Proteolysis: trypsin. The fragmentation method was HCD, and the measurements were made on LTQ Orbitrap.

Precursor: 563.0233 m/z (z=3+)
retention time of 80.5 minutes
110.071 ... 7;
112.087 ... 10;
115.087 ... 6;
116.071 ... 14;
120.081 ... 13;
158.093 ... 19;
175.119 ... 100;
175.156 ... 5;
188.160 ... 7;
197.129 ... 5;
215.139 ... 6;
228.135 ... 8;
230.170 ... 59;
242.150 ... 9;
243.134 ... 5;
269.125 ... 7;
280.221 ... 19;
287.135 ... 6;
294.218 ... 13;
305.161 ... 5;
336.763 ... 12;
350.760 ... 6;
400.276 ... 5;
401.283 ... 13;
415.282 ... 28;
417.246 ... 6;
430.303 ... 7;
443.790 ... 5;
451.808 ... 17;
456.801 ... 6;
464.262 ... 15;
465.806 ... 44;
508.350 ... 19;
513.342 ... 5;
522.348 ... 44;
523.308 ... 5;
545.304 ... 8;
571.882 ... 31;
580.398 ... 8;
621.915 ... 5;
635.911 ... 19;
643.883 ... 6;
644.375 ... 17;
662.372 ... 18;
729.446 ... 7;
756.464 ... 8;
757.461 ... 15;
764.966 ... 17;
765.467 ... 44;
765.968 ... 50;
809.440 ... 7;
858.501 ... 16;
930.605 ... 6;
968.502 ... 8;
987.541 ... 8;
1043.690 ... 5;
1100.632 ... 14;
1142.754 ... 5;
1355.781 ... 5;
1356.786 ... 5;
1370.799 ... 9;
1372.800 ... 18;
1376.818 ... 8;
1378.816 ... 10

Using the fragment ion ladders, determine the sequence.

With m/z 563.0233 and charge 3+, the precursor has a neutral mass of 1686.048 Da.

Stepping through the y ions from the C-terminus, beginning from water plus a proton (19.018):
y1 175.119: +156.101 = R
y3 417.246: +242.127 = tentatively E + L/I, order unknown
y4 545.304: +128.058 = Q
y5 644.375: +99.071 = V
y6 757.461: +113.086 = L/I
y7 858.501: +101.040 = T
y8 987.541: +129.040 = E
y9 1100.632: +113.091 = L/I
Interval from the last y ion to the full peptide (MH+): 586.42 = K(+229.16) with the terminal +229.16

We read the b series from the N-terminus, starting from a proton (1.007):
b? 930.605: +929.598 = a gap, left open
b? 1043.690: +113.085 = L/I
b? 1142.754: +99.064 = V

That gives (tmt)-K(tmt)LETLVQ[242.127]R; these steps do not settle the rest. I and L are not distinguished.

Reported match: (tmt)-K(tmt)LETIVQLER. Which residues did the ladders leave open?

LE accounts for the 242.127 gap (calc. 242.127).
Whole peptide: calculated 1686.045 Da, measured 1686.048.

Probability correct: 0.99
Ions assigned: 175.119 (y1+); 417.246 (y3+); 545.304 (y4+); 644.375 (y5+); 757.461 (y6+); 858.501 (y7+); 987.541 (y8+); 1100.632 (y9+); 294.218 (b1++); 350.760 (b2++); 415.282 (b3++); 930.605 (b4+); 465.806 (b4++); 1043.690 (b5+); 522.348 (b5++); 1142.754 (b6+); 571.882 (b6++); 635.911 (b7++); 158.093 (y1-NH3+); 287.135 (y2-NH3+); 456.801 (b4-H2O++); 513.342 (b5-H2O++); 197.129 (internal-TI-H2O); 215.139 (internal-TI); 228.135 (internal-VQ); 242.150 (internal-QL); 243.134 (internal-LE); 112.087 (immonium R-NH3); 230.170 (intact tag)